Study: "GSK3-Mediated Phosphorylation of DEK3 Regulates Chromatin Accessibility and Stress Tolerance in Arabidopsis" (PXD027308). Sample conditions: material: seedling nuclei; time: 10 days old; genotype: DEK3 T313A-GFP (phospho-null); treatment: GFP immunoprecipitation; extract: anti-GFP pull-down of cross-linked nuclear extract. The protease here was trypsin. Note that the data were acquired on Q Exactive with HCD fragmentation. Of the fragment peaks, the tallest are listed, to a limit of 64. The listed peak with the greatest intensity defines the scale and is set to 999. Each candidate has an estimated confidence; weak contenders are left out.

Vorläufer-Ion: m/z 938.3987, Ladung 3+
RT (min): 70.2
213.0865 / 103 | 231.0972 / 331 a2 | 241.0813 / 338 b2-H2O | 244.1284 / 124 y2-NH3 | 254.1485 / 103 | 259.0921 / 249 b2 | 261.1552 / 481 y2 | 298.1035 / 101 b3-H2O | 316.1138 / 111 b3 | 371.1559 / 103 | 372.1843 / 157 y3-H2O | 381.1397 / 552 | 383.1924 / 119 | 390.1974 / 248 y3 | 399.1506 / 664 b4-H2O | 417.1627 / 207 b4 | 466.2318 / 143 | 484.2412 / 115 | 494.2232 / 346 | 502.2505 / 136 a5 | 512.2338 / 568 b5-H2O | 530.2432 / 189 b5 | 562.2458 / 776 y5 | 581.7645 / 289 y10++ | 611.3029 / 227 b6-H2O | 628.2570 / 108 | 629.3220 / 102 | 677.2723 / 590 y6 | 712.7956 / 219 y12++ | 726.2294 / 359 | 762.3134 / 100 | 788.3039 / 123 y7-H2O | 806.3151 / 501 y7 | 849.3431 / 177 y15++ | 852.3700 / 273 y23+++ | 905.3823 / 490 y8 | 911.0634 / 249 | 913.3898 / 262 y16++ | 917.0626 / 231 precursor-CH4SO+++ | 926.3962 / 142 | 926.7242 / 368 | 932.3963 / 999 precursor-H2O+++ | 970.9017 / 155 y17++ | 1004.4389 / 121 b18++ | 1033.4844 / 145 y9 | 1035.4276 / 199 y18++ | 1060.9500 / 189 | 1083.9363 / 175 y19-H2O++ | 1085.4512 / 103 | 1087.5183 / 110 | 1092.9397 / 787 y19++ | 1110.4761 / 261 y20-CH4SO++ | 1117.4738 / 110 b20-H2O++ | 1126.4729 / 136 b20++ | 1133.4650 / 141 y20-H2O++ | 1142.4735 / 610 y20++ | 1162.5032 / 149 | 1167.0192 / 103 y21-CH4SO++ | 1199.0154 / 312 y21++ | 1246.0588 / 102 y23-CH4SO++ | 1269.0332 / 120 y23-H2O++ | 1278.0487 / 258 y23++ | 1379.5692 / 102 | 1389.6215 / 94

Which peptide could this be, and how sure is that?
EEGTLVDEDKGTDM[Oxidation]DEKVEN[Deamidated]GDENK
Reliability: 99%